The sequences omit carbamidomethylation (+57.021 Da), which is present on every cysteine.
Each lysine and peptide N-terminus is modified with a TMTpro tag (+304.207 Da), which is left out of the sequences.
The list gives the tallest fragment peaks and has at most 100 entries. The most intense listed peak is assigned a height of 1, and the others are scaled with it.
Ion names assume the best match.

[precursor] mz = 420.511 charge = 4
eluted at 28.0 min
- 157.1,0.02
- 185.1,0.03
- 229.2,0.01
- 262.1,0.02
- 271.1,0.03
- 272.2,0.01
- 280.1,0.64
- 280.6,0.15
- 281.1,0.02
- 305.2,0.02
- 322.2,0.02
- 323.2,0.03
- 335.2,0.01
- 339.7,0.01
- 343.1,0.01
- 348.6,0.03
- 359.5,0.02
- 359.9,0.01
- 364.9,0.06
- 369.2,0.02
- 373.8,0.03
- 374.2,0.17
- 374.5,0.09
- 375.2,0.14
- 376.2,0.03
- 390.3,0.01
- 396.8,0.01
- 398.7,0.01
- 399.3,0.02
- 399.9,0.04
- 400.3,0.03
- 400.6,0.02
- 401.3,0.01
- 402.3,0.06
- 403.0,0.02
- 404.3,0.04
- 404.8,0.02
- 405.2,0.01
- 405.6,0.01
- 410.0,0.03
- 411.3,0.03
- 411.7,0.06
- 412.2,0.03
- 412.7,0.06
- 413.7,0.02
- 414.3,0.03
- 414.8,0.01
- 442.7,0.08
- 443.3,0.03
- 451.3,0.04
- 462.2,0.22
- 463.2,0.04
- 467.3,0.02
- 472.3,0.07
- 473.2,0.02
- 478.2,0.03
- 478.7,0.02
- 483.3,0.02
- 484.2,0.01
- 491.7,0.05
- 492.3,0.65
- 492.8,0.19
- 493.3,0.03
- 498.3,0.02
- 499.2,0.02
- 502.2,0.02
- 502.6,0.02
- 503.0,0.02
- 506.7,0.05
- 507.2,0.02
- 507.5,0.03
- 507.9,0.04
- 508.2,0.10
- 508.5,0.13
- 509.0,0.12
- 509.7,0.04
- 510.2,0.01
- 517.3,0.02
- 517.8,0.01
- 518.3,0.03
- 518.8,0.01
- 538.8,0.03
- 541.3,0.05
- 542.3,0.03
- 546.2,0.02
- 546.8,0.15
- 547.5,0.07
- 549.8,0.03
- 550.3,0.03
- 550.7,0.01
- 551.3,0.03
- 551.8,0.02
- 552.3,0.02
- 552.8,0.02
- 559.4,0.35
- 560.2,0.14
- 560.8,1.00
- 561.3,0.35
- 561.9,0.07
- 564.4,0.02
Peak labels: 560.8 is b4(2+); 492.3 is b3(2+); 280.1 is y5(2+); 559.4 is y5; 462.2 is y4; 560.2 is y5 M+1; 374.5 is b4(3+); 463.2 is y4 M+1; 262.1 is y2
Interpretation: KFVHPSLSR, almost certain, 99%
Share of listed intensity explained: 46%; Backbone bonds with an ion: 4 of 8; Protein match: Receptor expression-enhancing protein 4 (REEP4, Q9H6H4); Residues: 90-98; Residues the ladder does not order: K1-V3, S6-L7, S8-R9

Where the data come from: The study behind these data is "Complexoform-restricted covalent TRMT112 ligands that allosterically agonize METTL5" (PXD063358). The origin of the sample is Homo sapiens. Chemical proteomic (activity-based protein profiling) study of bicyclopyrrolidine acrylamide stereoprobes to find proteins they engage stereoselectively in human cancer cells, leading to a TRMT112 ligand that acts only in the METTL5 complex. These runs are fractions of one TMT multiplex from protein-directed ABPP in Ramos cells pretreated with non-alkyne competitors or DMSO and then with stereomatched alkyne probes. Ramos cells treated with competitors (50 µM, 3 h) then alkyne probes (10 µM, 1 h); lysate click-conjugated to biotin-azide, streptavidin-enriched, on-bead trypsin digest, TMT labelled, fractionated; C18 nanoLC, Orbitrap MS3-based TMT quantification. Sample conditions: strain: Ramos; material: cells; extract: streptavidin enrichment of probe-labelled proteins (protein-directed ABPP); method: TMT multiplex, MS3, Orbitrap; multiplexed conditions: DMSO or competitors FWG-1A, FWG-1B, FWG-2A, FWG-2B (50 µM, 3 h) followed by alkyne probes FWG-3A, FWG-3B, FWG-4A, FWG-4B (10 µM, 1 h); fraction: 01. enzyme=trypsin. Peptide fragmentation: CID. MS2 resolution: low (0.5 m/z tolerance).